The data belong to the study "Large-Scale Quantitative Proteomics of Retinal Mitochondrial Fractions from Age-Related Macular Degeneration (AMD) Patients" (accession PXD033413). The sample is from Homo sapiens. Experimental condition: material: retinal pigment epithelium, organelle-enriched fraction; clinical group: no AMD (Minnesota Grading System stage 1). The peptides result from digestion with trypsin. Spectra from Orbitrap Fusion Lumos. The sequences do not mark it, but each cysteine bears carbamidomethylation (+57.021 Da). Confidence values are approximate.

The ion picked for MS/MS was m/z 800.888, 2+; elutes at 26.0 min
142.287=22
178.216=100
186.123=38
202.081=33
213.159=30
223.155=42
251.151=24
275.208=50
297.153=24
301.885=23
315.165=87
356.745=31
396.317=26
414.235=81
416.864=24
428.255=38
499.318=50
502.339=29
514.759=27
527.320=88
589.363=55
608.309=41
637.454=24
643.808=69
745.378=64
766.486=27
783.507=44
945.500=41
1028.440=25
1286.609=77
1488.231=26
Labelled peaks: {"y5+": 608.309, "y6+ +H": 745.378, "y11+": 1286.609, "y11++": 643.808, "b2+ +GK": 186.123, "b3+ +E": 315.165, "b3-H2O+": 297.153}
Putative peptide: GKEPDETVHSFAQR - 90%
Cleavages seen: 4 of 13; From protein: Protoporphyrinogen oxidase (PPOX, P50336); Species: Homo sapiens